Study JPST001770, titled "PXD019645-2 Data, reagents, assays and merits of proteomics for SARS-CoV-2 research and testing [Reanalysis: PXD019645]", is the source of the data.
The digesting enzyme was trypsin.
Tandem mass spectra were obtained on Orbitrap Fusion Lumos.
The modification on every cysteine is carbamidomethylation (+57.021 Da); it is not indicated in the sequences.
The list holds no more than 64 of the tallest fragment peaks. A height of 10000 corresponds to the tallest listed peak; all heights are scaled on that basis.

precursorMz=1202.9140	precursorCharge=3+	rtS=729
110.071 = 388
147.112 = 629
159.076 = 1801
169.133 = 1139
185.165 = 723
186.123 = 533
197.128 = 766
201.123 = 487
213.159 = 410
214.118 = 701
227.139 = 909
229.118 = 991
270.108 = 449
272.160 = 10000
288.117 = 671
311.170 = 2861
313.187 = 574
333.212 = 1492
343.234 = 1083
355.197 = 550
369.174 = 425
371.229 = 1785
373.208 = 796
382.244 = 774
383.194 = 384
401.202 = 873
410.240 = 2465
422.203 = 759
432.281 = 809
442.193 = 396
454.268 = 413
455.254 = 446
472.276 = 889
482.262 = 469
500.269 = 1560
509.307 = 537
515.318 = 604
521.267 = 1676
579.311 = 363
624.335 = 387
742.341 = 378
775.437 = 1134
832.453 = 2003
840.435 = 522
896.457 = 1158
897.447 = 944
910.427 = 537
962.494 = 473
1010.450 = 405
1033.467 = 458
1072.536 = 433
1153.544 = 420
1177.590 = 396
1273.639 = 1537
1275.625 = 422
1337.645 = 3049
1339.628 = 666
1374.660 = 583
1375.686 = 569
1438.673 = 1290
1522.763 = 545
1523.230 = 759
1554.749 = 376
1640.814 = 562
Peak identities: y1 +K (147.11), y3 +SV (333.21), y4 +V (432.28), y5 +M(+15.99) (579.31), y8 +GPY (896.46), y10 +QE (1153.54), y12 +PS (1337.65), y13 +T (1438.67), b2 +TG (159.08), b3 +L (272.16), b4 +V (371.23), b5 +E (500.27), y5-CH4SO (515.32), y7-CH4SO (775.44), y8-CH4SO (832.45), y12-CH4SO (1273.64), b5-H2O (482.26), a4 (343.23), a5 (472.28), internal-PVN (311.17), internal-VNV (313.19), internal-PVNV (410.24), internal-PSQE (442.19), internal-PVNVV (509.31), internal-PVNVVD (624.34), imm(H) (110.07)
Shortlist:
1) TGLVEPVNVVDNGDGTHTVTYTPSQEGPYM(+15.99)VSVK | 90%
Calculated monoisotopic mass: 3605.7196 Da; Share of listed intensity explained: 62%; Backbone bonds with an ion: 12 of 33; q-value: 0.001; Order not shown by the fragments: T1-G2, P6-Y21, P23-S24, Q25-E26, G27-Y29, S32-V33